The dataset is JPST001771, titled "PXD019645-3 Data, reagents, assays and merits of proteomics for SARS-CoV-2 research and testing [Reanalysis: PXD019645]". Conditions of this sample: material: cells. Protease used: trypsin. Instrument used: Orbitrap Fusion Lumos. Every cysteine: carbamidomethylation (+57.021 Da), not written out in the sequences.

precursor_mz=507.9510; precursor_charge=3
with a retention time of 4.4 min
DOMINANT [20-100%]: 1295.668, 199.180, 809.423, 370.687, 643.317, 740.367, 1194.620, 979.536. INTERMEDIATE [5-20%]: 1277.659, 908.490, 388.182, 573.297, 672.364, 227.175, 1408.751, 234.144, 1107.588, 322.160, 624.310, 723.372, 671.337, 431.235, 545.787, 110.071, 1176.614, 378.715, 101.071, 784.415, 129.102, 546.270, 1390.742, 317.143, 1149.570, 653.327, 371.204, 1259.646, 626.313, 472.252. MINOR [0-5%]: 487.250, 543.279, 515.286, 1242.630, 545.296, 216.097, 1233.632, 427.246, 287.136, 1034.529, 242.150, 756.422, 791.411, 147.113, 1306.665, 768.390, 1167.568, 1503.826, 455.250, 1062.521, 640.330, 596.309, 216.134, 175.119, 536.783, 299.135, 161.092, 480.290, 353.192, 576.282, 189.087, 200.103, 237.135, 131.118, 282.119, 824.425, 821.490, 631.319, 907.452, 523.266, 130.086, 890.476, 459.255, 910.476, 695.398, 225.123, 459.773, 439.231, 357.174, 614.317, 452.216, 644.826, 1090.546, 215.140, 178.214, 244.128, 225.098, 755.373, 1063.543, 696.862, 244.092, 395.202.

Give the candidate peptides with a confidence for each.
{"LITSQAVHVTTHSK": "99%"}

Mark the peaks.
y12 (1295.668), a2 (199.180), y7 (809.423), y11 (1194.620), y9 (979.536), y12-H2O (1277.659), y8 (908.490), int(TSQA) (388.182), y5 (573.297), y6 (672.364), b2 (227.175), y13 (1408.751), y2 (234.144), y10 (1107.588), y10-NH3^2 (545.787), imm. H (110.071), y11-H2O (1176.614), imm. Q (101.071), y1-H2O (129.102), y13-H2O (1390.742), int(TSQ) (317.143), y3 (371.204), y4 (472.252), y10-H2O^2 (545.296), int(SQ) (216.097), int(SQA) (287.136), y7-H2O (791.411), y1 (147.113), y2-H2O (216.134), int(TSQ-H2O) (299.135), int(TS-CO) (161.092), y3-H2O (353.192), int(TS) (189.087), int(QA) (200.103), int(VH) (237.135), y1-NH3 (130.086), y8-H2O (890.476), int(HVTT) (439.231), int(IT) (215.140), int(HS) (225.098)